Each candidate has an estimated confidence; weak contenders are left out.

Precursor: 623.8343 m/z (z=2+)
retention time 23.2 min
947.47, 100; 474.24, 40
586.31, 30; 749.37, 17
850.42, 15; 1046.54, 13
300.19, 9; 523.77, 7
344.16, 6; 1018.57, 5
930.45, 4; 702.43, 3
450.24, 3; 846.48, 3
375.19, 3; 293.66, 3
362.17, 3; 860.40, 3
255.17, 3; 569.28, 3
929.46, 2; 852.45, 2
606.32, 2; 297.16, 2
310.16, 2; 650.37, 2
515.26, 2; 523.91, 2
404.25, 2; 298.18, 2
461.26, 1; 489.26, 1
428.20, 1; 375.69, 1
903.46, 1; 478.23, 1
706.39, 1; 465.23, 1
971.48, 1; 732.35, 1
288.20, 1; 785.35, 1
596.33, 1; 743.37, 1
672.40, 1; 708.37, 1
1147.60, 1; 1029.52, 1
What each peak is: 489.26 [y3], 586.31 [y4], 749.37 [y5], 375.19 [y5²⁺], 850.42 [y6], 947.47 [y7], 474.24 [y7²⁺], 1046.54 [y8], 523.77 [y8²⁺], 300.19 [b3], 569.28 [y4-NH3], 732.35 [y5-NH3], 929.46 [y7-H2O], 930.45 [y7-NH3], 465.23 [y7-H2O²⁺], 1029.52 [y8-NH3], 515.26 [y8-NH3²⁺], 298.18 [internal VPT], 344.16 [internal PTY-H2O], 362.17 [internal PTY]
Plausible peptides:
1. TVVPTYPWQR: very high, 99%
Modifications: none; Formula: C59H87N15O15; Precursor error: +2.8 ppm; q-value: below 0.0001; Neutral mass: 1245.654 Da; Residues the ladder does not order: T1-V2, W8-R10

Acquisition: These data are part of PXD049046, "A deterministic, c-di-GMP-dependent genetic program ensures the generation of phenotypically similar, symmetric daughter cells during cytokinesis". This one is from Myxococcus xanthus. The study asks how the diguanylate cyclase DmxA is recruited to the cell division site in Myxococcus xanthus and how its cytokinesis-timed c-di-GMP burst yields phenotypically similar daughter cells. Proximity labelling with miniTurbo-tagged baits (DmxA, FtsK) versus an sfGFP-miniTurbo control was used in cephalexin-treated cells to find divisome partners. Recorded for this sample: material: cells; treatment: biotin 100 µM and cephalexin 35 µg/ml; time: 4 h; medium: 1% CTT liquid medium; extract: streptavidin enrichment of biotinylated proteins, on-bead tryptic digest. Proteins were cut into peptides with trypsin. Instrument used: Orbitrap Exploris 480. Fragmentation used: HCD.